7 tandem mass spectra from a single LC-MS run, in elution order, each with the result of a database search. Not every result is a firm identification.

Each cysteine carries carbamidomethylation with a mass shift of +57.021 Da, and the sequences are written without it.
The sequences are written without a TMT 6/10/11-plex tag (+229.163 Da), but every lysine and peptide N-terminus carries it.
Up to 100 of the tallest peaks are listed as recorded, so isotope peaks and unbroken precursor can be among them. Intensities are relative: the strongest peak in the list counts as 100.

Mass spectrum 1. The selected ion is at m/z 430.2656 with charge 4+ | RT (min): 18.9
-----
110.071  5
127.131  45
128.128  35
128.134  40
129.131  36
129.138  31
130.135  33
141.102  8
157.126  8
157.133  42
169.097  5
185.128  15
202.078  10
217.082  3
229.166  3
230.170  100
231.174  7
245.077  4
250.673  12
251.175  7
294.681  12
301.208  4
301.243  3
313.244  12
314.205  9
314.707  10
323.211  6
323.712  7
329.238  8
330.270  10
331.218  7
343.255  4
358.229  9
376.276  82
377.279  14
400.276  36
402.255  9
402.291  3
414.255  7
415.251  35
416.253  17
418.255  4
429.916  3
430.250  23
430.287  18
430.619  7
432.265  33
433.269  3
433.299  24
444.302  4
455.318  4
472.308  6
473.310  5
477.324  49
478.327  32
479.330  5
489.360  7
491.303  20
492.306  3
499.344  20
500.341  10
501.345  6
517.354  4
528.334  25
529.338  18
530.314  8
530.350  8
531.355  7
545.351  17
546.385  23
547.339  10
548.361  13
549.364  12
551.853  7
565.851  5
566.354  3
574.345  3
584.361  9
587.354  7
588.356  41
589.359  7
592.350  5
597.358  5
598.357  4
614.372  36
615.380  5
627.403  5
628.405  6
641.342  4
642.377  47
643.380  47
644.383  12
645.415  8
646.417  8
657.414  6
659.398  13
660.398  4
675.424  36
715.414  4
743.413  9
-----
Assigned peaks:
- reporter ion, 127.131
- reporter ion, 128.128
- reporter ion, 128.134
- reporter ion, 129.131
- reporter ion, 129.138
- reporter ion, 130.135
- tag ion, 230.170
- tag ion M+1, 231.174
- y3++, 294.681
- b1+, 331.218
- y1+, 376.276
- y1+ M+1, 377.279
- b2-H2O+, 414.255
- b2+, 432.265
- b2+ M+1, 433.269
- y2+, 491.303
- y2+ M+1, 492.306
- a3+, 517.354
- b3+, 545.351
- b6++, 565.851
- b6++ M+1, 566.354
- y6++, 587.354
- y3+, 588.356
- y3+ M+1, 589.359
- b7++, 614.372
- b4+, 659.398
- b4+ M+1, 660.398
Leading candidate: TTLNNKPDK
Assignment confidence: fairly high, 95%
Intensity explained: 42%; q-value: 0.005; Precursor neutral mass: 1717.033 Da

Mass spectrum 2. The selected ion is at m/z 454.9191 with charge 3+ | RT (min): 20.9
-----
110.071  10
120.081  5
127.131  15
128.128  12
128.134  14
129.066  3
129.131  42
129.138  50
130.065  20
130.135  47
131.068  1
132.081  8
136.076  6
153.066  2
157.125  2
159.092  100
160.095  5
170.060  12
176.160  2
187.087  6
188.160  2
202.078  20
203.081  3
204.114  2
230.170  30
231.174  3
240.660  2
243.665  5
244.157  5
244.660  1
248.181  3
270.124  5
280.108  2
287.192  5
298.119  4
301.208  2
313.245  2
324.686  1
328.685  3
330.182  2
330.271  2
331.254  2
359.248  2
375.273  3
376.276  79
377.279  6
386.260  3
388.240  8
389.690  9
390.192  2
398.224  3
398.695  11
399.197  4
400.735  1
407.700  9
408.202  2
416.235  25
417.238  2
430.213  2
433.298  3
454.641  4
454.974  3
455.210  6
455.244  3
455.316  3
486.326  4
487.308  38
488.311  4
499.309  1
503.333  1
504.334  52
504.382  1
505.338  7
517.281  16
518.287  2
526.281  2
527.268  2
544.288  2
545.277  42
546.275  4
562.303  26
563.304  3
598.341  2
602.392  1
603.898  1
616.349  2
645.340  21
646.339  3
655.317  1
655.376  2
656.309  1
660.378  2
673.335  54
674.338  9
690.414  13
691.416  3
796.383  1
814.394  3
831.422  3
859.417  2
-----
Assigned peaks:
- reporter ion, 127.131
- reporter ion, 128.128
- reporter ion, 128.134
- reporter ion, 129.131
- reporter ion, 129.138
- reporter ion, 130.135
- W immonium, 159.092
- W immonium M+1, 160.095
- tag ion, 230.170
- tag ion M+1, 231.174
- y2-NH3++, 244.157
- y2-NH3++ M+1, 244.660
- b1+, 287.192
- y1-NH3+, 359.248
- y1+, 376.276
- y1+ M+1, 377.279
- a2+, 388.240
- b2-H2O+, 398.224
- b2+, 416.235
- b2+ M+1, 417.238
- y2-H2O+, 486.326
- y2-NH3+, 487.308
- y2-NH3+ M+1, 488.311
- y2+, 504.334
- y2+ M+1, 505.338
- a3+, 517.281
- a3+ M+1, 518.287
- b3-H2O+, 527.268
- b3+, 545.277
- b3+ M+1, 546.275
- a4+, 645.340
- a4+ M+1, 646.339
- b4-NH3+, 656.309
- b4+, 673.335
- b4+ M+1, 674.338
- y3+, 690.414
- y3+ M+1, 691.416
- a5+, 831.422
- b5+, 859.417
Leading candidate: GEEQWQK
Assignment confidence: fairly high, 90%
Intensity explained: 74%; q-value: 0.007; Precursor neutral mass: 1361.735 Da

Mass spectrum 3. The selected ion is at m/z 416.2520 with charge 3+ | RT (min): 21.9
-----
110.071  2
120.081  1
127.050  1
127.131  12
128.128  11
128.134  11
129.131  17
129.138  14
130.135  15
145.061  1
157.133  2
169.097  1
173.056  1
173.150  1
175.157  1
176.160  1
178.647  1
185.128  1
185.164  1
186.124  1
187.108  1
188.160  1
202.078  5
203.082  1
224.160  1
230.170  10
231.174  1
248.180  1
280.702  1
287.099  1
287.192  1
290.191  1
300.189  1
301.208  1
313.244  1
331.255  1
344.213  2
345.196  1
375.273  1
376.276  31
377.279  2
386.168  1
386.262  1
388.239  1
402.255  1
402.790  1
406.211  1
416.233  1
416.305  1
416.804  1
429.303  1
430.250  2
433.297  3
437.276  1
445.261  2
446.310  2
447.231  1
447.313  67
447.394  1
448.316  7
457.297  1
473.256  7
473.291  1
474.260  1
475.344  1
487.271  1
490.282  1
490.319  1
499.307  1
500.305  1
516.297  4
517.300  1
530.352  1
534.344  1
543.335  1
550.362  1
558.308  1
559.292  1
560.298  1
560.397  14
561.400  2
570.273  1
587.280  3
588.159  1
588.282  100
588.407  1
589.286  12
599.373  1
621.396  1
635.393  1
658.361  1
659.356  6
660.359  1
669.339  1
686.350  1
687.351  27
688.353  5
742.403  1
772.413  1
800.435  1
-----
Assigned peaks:
- reporter ion, 127.131
- reporter ion, 128.128
- reporter ion, 128.134
- reporter ion, 129.131
- reporter ion, 129.138
- reporter ion, 130.135
- internal IA-CO, 157.133
- internal IA, 185.128
- y2++, 224.160
- tag ion, 230.170
- tag ion M+1, 231.174
- y3++, 280.702
- b1+, 287.192
- b2+, 344.213
- y1+, 376.276
- y1+ M+1, 377.279
- y2-H2O+, 429.303
- a3+, 445.261
- y2+, 447.313
- y2+ M+1, 448.316
- b3+, 473.256
- b3+ M+1, 474.260
- y3+, 560.397
- y3+ M+1, 561.400
- b4-H2O+, 570.273
- b4+, 588.282
- b4+ M+1, 589.286
- a5+, 659.356
- a5+ M+1, 660.359
- b5-H2O+, 669.339
- b5+, 687.351
- b5+ M+1, 688.353
- b6+, 800.435
Leading candidate: GGEDVIAK
Assignment confidence: high, 98%
Intensity explained: 87%; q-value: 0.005; Precursor neutral mass: 1245.734 Da

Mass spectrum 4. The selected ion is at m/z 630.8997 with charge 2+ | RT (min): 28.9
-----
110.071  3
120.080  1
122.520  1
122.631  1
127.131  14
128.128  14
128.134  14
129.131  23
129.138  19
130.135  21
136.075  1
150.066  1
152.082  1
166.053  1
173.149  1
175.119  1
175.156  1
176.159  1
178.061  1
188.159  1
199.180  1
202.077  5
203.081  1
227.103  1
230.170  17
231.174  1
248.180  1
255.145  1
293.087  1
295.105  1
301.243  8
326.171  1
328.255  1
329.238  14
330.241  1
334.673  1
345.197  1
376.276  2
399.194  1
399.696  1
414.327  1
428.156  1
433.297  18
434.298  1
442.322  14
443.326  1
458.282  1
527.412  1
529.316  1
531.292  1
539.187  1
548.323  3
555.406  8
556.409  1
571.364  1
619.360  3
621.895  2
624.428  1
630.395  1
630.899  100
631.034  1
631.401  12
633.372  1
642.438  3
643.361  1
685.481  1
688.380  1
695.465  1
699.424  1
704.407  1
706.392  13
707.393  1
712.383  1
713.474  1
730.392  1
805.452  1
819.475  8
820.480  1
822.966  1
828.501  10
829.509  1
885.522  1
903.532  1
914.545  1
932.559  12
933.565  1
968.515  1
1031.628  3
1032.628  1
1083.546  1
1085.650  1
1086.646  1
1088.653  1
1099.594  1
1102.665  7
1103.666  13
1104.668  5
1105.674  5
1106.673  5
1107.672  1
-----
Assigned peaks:
- reporter ion, 127.131
- reporter ion, 128.128
- reporter ion, 128.134
- reporter ion, 129.131
- reporter ion, 129.138
- reporter ion, 130.135
- tag ion, 230.170
- tag ion M+1, 231.174
- a1+, 301.243
- b1+, 329.238
- b1+ M+1, 330.241
- y1+, 376.276
- a2+, 414.327
- y2+, 433.297
- y2+ M+1, 434.298
- b2+, 442.322
- b2+ M+1, 443.326
- a3+, 527.412
- y3-NH3+, 531.292
- y3+, 548.323
- b3+, 555.406
- b3+ M+1, 556.409
- y4+, 619.360
- parent-H2O++, 621.895
- b4-H2O+, 624.428
- parent++, 630.899
- parent++ M+1, 631.401
- b4+, 642.438
- a5+, 685.481
- y5-H2O+, 688.380
- b5-H2O+, 695.465
- y5+, 706.392
- y5+ M+1, 707.393
- b5+, 713.474
- y6+, 819.475
- y6+ M+1, 820.480
- b6+, 828.501
- b6+ M+1, 829.509
- b7+, 885.522
- y7-H2O+, 914.545
- y7+, 932.559
- y7+ M+1, 933.565
Leading candidate: VLISADGK
Assignment confidence: high, 98%
Intensity explained: 82%; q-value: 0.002; Precursor neutral mass: 1259.785 Da

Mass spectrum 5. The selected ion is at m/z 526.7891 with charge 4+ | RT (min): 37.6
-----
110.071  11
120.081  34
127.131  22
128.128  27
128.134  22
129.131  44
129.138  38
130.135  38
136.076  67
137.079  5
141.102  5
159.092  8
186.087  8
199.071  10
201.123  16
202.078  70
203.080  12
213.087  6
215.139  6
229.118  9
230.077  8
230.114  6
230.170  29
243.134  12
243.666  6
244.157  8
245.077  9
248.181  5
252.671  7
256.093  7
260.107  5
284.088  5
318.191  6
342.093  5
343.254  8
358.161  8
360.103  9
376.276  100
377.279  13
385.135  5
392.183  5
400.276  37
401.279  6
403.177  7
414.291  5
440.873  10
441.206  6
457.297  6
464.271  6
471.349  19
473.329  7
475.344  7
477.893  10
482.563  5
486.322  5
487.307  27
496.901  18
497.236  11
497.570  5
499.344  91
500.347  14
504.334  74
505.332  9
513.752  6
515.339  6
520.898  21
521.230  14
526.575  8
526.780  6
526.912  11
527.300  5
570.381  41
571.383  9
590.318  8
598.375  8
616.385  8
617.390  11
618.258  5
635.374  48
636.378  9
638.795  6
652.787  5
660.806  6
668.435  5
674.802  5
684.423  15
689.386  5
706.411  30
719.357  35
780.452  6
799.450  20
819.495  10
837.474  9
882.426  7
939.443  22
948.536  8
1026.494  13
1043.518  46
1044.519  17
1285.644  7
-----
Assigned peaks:
- reporter ion, 127.131
- reporter ion, 128.128
- reporter ion, 128.134
- reporter ion, 129.131
- reporter ion, 129.138
- reporter ion, 130.135
- internal AN, 186.087
- internal DI-CO, 201.123
- internal IE-CO, 215.139
- internal DI, 229.118
- internal ND, 230.077
- tag ion, 230.170
- internal IE, 243.134
- y2-NH3++, 244.157
- internal DE, 245.077
- y2++, 252.671
- internal MQ, 260.107
- y3++, 318.191
- internal DED-H2O, 342.093
- b1+, 343.254
- internal EDI, 358.161
- internal DED, 360.103
- y1+, 376.276
- y1+ M+1, 377.279
- b2+, 400.276
- b2+ M+1, 401.279
- a3+, 471.349
- y2-H2O+, 486.322
- y2-NH3+, 487.307
- b3+, 499.344
- b3+ M+1, 500.347
- y2+, 504.334
- b4+, 570.381
- b4+ M+1, 571.383
- y3+, 635.374
- y3+ M+1, 636.378
- b5+, 684.423
- y4-NH3+, 689.386
- y4+, 706.411
- b6+, 799.450
- y5+, 819.495
- y6+, 948.536
- b8-NH3+, 1026.494
- b8+, 1043.518
- b8+ M+1, 1044.519
- b10+, 1285.644
Leading candidate: LGVANDEDIELAMQK
Assignment confidence: low, 50%
Next best: LGVANDEDLELAMQK, low, 50%
Precursor neutral mass: 2103.127 Da

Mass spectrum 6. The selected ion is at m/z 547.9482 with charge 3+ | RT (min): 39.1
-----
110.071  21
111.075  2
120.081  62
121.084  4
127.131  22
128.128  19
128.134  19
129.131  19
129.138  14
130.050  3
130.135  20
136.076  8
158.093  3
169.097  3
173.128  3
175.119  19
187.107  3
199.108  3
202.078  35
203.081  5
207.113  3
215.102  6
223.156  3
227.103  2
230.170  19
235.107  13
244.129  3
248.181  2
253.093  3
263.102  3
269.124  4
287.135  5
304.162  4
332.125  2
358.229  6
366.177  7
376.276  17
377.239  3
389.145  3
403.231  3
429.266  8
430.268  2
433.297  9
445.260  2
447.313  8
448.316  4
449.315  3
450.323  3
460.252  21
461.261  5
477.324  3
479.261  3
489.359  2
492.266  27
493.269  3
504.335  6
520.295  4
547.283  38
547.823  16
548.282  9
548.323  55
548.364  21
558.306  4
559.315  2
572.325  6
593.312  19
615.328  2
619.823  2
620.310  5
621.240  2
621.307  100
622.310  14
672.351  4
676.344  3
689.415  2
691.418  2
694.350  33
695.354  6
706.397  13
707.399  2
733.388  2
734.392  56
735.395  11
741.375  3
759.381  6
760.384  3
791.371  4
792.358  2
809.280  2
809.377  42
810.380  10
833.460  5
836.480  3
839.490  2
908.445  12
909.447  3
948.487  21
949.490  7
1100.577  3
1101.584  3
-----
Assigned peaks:
- F immonium, 120.081
- F immonium M+1, 121.084
- reporter ion, 127.131
- reporter ion, 128.128
- reporter ion, 128.134
- reporter ion, 129.131
- reporter ion, 129.138
- reporter ion, 130.135
- y1-NH3+, 158.093
- y1+, 175.119
- internal VD-CO, 187.107
- internal FS-CO, 207.113
- internal VD, 215.102
- tag ion, 230.170
- internal FS, 235.107
- internal SGV, 244.129
- internal DF, 263.102
- y2-NH3+, 287.135
- y2+, 304.162
- b1+, 377.239
- y3+, 403.231
- y4+, 460.252
- b2+, 492.266
- b2+ M+1, 493.269
- a3+, 593.312
- b3+, 621.307
- b3+ M+1, 622.310
- y6-H2O+, 676.344
- y6+, 694.350
- y6+ M+1, 695.354
- a4+, 706.397
- a4+ M+1, 707.399
- b4+, 734.392
- b4+ M+1, 735.395
- y7-H2O+, 791.371
- y7-NH3+, 792.358
- y7+, 809.377
- y7+ M+1, 810.380
- b5+, 833.460
- y8+, 908.445
- y8+ M+1, 909.447
- b6+, 948.487
- b6+ M+1, 949.490
Leading candidate: FDEIVDFSGVER
Assignment confidence: high, 99%
Intensity explained: 63%; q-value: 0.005; Precursor neutral mass: 1640.823 Da

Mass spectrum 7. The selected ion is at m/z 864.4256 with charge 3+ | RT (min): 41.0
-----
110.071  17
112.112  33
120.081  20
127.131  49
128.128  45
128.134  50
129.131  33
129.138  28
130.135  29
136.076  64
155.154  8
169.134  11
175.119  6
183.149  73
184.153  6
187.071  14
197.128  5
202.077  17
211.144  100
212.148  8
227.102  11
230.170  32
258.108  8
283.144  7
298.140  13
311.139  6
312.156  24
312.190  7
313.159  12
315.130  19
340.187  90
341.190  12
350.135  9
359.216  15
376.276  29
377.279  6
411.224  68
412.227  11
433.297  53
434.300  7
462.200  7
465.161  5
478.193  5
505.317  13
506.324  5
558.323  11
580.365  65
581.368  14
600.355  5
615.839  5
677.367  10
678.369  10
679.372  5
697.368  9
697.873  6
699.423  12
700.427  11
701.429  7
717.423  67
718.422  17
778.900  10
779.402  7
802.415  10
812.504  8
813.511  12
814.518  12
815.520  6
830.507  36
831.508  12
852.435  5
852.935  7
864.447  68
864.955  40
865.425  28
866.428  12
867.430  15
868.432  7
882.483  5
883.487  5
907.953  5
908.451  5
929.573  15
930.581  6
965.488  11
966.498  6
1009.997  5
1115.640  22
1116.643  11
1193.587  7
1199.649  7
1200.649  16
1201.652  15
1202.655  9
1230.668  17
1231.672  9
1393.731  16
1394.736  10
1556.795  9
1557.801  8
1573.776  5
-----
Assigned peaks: no assignments
Leading candidate: no peptide assigned
Precursor neutral mass: 2590.255 Da
Seems to contain ions of: IEAGVINTGDPVDIVGMGDEK (3+, m/z 863.13): y1+ 376.276, y2+ 505.317, b4+ 600.355, y4+ 677.367, b5+ 699.423, b6+ 812.504, y6+ 865.425, b10+ 1199.649

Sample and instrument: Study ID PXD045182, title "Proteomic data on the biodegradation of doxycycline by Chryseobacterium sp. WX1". The origin of the sample is Chryseobacterium sp. P567. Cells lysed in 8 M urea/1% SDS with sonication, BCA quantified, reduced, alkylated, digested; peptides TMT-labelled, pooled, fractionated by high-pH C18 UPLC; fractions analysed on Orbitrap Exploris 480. Conditions of this sample: strain: WX1; material: cells; time: 24 h; medium: doxycycline degradation medium. The peptides result from digestion with trypsin. Spectra were acquired by HCD fragmentation; the instrument was Orbitrap Exploris 480.